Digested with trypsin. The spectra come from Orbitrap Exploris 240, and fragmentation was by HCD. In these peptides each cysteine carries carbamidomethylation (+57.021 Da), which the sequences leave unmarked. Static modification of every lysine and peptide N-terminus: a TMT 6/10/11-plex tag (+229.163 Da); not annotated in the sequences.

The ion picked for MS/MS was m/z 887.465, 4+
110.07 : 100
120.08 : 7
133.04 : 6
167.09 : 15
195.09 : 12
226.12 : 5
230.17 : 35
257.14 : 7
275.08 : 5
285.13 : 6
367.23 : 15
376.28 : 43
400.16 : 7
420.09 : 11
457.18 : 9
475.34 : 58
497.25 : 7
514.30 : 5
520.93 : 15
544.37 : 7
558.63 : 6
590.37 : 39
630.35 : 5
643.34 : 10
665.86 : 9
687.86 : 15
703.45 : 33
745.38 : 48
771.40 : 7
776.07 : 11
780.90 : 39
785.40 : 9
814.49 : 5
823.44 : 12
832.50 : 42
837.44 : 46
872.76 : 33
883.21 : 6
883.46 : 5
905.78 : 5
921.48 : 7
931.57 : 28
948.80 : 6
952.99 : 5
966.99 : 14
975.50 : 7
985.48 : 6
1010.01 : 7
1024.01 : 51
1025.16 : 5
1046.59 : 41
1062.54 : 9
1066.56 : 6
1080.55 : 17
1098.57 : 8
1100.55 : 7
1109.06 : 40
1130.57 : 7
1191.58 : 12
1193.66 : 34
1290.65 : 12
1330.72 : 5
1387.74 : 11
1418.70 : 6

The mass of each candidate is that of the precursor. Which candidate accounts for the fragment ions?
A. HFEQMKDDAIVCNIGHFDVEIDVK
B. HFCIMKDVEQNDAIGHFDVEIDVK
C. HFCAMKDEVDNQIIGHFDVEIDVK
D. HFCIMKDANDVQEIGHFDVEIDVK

A.

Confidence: near certain, 99%
Peak assignments: 110.07 immonium H; 120.08 immonium F; 133.04 immonium C(cam); 167.09 int GH-CO; 195.09 int GH; 230.17 tag ion; 257.14 int HF-CO; 275.08 int CN; 285.13 int HF; 367.23 b1; 376.28 y1; 400.16 int HFD; 457.18 int GHFD; 475.34 y2; 497.25 b8³⁺; 514.30 b2; 520.93 b9³⁺; 558.63 b10³⁺; 590.37 y3; 630.35 b6²⁺; 643.34 b3; 665.86 y9²⁺; 687.86 b7²⁺; 703.45 y4; 745.38 b8²⁺; 771.40 b4; 780.90 b9²⁺; 785.40 b16³⁺; 814.49 y5-H2O; 832.50 y5; 837.44 b10²⁺; 872.76 b18³⁺; 883.21 prec-NH3⁴⁺; 883.46 prec-NH3⁴⁺ M+1; 905.78 b19³⁺; 931.57 y6; 948.80 b20³⁺; 966.99 b12²⁺; 1024.01 b13²⁺; 1046.59 y7; 1080.55 b14²⁺; 1100.55 b15-NH3²⁺; 1109.06 b15²⁺; 1193.66 y8; 1330.72 y9; 1387.74 y10